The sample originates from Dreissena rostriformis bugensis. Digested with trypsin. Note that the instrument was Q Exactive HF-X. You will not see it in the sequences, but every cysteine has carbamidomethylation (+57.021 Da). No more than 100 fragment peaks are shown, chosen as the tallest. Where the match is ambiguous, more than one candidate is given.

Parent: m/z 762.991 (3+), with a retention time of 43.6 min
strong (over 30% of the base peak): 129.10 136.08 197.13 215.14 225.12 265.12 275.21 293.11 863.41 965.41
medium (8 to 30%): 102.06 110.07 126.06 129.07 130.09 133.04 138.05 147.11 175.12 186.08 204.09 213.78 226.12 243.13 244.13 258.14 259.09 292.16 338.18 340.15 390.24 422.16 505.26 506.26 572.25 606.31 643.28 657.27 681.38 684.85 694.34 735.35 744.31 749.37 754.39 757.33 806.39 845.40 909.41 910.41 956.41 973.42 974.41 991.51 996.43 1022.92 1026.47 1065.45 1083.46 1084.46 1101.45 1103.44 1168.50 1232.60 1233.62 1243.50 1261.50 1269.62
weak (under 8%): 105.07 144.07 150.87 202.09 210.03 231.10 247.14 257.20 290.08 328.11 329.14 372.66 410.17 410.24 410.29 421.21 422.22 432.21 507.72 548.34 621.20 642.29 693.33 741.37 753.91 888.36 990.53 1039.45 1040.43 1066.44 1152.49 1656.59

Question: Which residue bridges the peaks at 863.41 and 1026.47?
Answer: The gap amounts to 163.06; the matching residue is tyrosine (Y) at residue mass 163.06.

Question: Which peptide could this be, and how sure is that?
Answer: {"ELDPNRCESCYGAETDDKK": "99%"}

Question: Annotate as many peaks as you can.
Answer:
m/z 147.11: y1
m/z 275.21: y2
m/z 390.24: y3
m/z 505.26: y4
m/z 606.31: y5
m/z 735.35: y6
m/z 806.39: y7
m/z 863.41: y8
m/z 432.21: y8++
m/z 1026.47: y9
m/z 965.41: y16++
m/z 1022.92: y17++
m/z 243.13: b2
m/z 507.72: b8++
m/z 1101.45: b9
m/z 1261.50: b10
m/z 129.10: y1-H2O
m/z 130.09: y1-NH3
m/z 257.20: y2-H2O
m/z 244.13: y4-H2O++
m/z 845.40: y8-H2O
m/z 1168.50: y10-H2O
m/z 956.41: y16-H2O++
m/z 225.12: b2-H2O
m/z 340.15: b3-H2O
m/z 996.43: b8-H2O
m/z 1083.46: b9-H2O
m/z 1084.46: b9-NH3
m/z 1243.50: b10-H2O
m/z 102.06: a1
m/z 215.14: a2
m/z 129.07: int GA
m/z 231.10: int ET
m/z 290.08: int CE
m/z 657.27: int PNRCE
m/z 744.31: int PNRCES
m/z 133.04: immonium C(cam)
m/z 136.08: immonium Y

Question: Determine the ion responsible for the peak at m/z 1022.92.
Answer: At m/z 1022.92: y17++, corresponding to the last 17 residues (DPNRCESCYGAETDDKK), charge 2+.

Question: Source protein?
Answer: Endoplasmic reticulum-Golgi intermediate compartment protein 3 (DPMN_069807, A0A9D4BUN5, Dreissena polymorpha), residues 143 to 161.

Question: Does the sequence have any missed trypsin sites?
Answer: The chain stayed uncut after R6 and K18, which makes 2.